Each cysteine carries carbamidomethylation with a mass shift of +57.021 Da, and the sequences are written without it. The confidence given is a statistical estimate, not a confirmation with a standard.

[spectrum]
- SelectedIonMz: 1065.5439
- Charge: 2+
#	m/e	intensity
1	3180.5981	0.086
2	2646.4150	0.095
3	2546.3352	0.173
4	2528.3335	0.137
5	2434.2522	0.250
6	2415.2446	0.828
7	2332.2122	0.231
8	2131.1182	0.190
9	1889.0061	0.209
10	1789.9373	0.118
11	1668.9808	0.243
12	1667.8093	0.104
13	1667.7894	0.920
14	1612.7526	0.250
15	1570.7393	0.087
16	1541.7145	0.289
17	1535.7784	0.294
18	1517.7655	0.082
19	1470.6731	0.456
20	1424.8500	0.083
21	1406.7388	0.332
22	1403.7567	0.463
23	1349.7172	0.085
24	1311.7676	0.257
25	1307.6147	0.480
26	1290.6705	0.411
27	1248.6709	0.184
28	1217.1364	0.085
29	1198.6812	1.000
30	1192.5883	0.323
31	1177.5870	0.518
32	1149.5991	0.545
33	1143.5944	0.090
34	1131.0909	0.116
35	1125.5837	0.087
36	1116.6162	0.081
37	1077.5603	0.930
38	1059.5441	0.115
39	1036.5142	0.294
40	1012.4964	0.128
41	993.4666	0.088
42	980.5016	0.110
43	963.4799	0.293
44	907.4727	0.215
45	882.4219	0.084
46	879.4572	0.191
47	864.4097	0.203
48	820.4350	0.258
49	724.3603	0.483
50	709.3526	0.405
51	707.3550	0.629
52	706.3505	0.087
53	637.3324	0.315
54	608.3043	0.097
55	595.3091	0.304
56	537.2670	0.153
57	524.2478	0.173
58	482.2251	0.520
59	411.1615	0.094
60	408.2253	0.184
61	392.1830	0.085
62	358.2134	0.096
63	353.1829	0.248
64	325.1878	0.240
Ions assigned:
- y6, 707.3550
- y7 +L, 820.4350
- y8 +S, 907.4727
- y9 +E, 1036.5142
- y10 +I, 1149.5991
- y11 +V, 1248.6709
- y12 +T, 1349.7172
- y13 +G, 1406.7388
- y14 +E, 1535.7784
- b4, 353.1829
- b5 +E, 482.2251
- b6 +I, 595.3091
- b9 +EGT, 882.4219
- y14-H2O, 1517.7655
- b9-H2O, 864.4097
- b10-H2O, 963.4799
- a4, 325.1878
Suggested sequence: [Gln->pyro-Glu]-QGAIEIEGTVIESLPNAMFK [99%]
Mods: cyclisation to pyroglutamate on the N-terminus; Calculated monoisotopic mass: 2129.0715 Da; Error: +0.8 ppm; Explained intensity: 28%; Cleavages seen: 11 of 19; Source protein: Translation initiation factor IF-1 (infA, A0ABY3Z572); Organism: Streptomyces rimosus; Stretches of unproven order: Q1-I4, P15-K20

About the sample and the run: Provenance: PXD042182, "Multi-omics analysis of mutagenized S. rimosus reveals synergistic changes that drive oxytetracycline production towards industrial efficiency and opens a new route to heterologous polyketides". The sample analysed here came from Streptomyces rimosus subsp. rimosus. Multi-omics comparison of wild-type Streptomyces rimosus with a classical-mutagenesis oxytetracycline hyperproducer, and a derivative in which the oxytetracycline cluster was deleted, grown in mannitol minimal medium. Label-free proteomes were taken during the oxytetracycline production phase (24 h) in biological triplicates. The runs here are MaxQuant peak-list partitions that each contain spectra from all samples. Experimental condition: material: cells. Digestion was done with trypsin. Mass spectrometer: Q Exactive HF. Note that fragments of known charge are reported as if singly charged.